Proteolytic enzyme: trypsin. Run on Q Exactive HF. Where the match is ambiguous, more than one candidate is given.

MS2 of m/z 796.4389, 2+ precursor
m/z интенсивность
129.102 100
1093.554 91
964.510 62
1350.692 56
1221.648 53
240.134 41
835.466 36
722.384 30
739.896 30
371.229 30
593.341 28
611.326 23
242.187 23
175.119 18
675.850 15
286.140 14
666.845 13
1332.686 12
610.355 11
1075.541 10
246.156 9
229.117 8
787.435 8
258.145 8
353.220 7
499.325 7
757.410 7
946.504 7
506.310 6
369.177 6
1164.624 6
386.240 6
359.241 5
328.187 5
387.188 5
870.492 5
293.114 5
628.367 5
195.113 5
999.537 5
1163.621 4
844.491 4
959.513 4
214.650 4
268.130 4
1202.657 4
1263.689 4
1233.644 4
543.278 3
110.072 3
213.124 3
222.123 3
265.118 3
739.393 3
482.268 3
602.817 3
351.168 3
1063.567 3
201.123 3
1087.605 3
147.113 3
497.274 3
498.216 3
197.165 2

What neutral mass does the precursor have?
1590.863 Da, obtained as 2 × (m/z − 1.00728).

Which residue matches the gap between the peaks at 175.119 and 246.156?
Measured gap 71.037 versus residue mass 71.037: a match to alanine (A).

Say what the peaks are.
175.119 -> y1 +R; 246.156 -> y2 +A; 359.241 -> y3 +I; 506.310 -> y4 +F; 593.341 -> y5 +S; 722.384 -> y6 +E; 835.466 -> y7 +L; 964.510 -> y8 +E; 1093.554 -> y9 +E; 1221.648 -> y10 +K; 611.326 -> y10 2+; 1350.692 -> y11 +E; 675.850 -> y11 2+; 739.896 -> y12 2+ +K; 242.187 -> b2 +LK; 371.229 -> b3 +E; 499.325 -> b4 +K; 628.367 -> b5 +E; 757.410 -> b6 +E; 870.492 -> b7 +L; 999.537 -> b8 +E; 1233.644 -> b10 +SF; 946.504 -> y8-H2O; 1075.541 -> y9-H2O; 602.817 -> y10-NH3 2+; 1332.686 -> y11-H2O; 666.845 -> y11-H2O 2+; 353.220 -> b3-H2O; 610.355 -> b5-H2O; 739.393 -> b6-H2O; 787.435 -> precursor-H2O 2+; 240.134 -> KE-H2O internal; 258.145 -> KE internal; 369.177 -> EKE-H2O internal; 386.240 -> KEK internal; 387.188 -> EKE internal

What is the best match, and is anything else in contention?
LKEKEELESFIAR
ID confidence: very strong, 99%